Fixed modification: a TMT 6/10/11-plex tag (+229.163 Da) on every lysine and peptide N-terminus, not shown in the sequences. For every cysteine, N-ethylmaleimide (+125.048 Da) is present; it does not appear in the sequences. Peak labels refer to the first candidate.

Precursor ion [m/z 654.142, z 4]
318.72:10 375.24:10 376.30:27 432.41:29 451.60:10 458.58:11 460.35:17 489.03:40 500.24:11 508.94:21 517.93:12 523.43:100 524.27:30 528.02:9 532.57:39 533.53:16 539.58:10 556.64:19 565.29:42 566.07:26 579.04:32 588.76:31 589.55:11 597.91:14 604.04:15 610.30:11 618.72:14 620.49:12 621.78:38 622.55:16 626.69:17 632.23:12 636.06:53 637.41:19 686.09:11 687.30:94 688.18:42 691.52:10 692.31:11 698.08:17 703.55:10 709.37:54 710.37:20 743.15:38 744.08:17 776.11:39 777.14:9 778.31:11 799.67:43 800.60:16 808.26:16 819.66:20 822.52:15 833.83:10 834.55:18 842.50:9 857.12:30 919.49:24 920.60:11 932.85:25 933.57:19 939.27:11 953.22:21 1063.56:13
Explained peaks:
m/z 318.72: b4 2+
m/z 375.24: b5 2+
m/z 376.30: y1
m/z 432.41: b6 2+
m/z 489.03: b7 2+
m/z 508.94: y6 2+
m/z 523.43: y2
m/z 524.27: y2 isotope
m/z 532.57: b8 2+
m/z 565.29: y7 2+
m/z 686.09: b11 2+
m/z 709.37: y3
m/z 710.37: y3 isotope
m/z 743.15: b12 2+
m/z 776.11: y11 2+
m/z 799.67: b13 2+
m/z 819.66: y12 2+
m/z 822.52: y4
m/z 919.49: y5
m/z 920.60: y5 isotope
m/z 953.22: b16 2+
m/z 1063.56: b8
Assignment: VGHILNLSPPLNLN[Ammonia-loss]PLWFK
Estimated confidence: 90%
Also possible: nothing close
Mods: ammonia loss on N14
Calculated mass: 2612.5248 Da
Cleavages seen: 13 of 18
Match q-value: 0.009
Observed mass: 2612.539 Da
Order taken from the database: V1-I4, P9-L11

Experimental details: The material is from Mus musculus. The protease here was trypsin. The measurements used LTQ Orbitrap Velos as the mass spectrometer and CID for fragmentation. MS2 resolution: low (0.5 m/z tolerance).